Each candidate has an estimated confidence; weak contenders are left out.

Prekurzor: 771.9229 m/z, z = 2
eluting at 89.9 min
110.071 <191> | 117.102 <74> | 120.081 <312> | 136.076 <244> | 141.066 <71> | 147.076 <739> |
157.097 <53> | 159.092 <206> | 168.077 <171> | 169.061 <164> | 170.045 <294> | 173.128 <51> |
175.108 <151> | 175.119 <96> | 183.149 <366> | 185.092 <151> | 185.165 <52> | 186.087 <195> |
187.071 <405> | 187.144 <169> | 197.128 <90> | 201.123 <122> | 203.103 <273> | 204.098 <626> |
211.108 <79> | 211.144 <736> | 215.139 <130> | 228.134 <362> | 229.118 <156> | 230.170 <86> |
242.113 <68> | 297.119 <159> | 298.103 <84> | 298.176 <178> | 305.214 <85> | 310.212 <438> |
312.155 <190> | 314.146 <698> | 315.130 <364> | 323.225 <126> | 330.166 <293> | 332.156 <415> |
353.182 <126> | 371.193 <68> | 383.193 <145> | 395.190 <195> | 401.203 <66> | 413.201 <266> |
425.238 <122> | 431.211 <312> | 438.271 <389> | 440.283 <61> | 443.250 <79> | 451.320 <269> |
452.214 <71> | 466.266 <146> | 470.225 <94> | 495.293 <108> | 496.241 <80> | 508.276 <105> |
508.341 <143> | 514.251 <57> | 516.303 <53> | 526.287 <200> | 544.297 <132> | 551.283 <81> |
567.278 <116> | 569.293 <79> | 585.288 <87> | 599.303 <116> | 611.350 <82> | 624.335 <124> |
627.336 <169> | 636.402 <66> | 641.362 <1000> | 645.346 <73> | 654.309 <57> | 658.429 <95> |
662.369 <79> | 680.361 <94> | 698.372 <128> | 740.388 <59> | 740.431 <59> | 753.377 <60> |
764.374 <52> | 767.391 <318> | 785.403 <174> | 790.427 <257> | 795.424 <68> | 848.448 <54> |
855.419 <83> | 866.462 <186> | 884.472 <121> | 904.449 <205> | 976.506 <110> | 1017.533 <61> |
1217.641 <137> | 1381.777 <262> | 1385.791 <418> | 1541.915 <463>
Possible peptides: {"TTIDLTASVPLVQGQ": "99%"}
Mods: none
Chemical formula: C67H115N17O24
Mass error: +0.8 ppm
Share of listed intensity explained: 46%
Bonds covered: 9 of 14
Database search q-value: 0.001
Protein match: Pyridoxal phosphate homeostasis protein (Plpbp, A0ABK0LN13)
Protein's organism: Rattus norvegicus
Explained peaks: [(147.076, "y1"), (175.108, "a2"), (185.092, "b2-H2O"), (186.087, "y2-H2O"), (187.071, "y2-NH3"), (203.103, "b2"), (204.098, "y2"), (298.176, "b3-H2O"), (310.212, "internal-VPL"), (312.155, "internal-TID-H2O"), (314.146, "y3-H2O"), (315.130, "y3-NH3"), (330.166, "internal-TID"), (332.156, "y3"), (401.203, "internal-DLTA"), (413.201, "b4-H2O"), (431.211, "b4"), (438.271, "internal-PLVQ"), (443.250, "internal-TIDL"), (495.293, "internal-PLVQG"), (516.303, "a5"), (526.287, "b5-H2O"), (544.297, "b5"), (624.335, "y6-NH3"), (627.336, "b6-H2O"), (641.362, "y6"), (645.346, "b6"), (698.372, "b7-H2O"), (740.431, "y7"), (785.403, "b8-H2O"), (884.472, "b9-H2O")]

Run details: The sample is from Rattus norvegicus. Recorded for this sample: material: hippocampus; time: young adult (8 weeks old at start); tmt mix: ethanol gavage and water gavage rats; fraction: 17. Cleaved with trypsin. Instrument of acquisition: Q Exactive HF.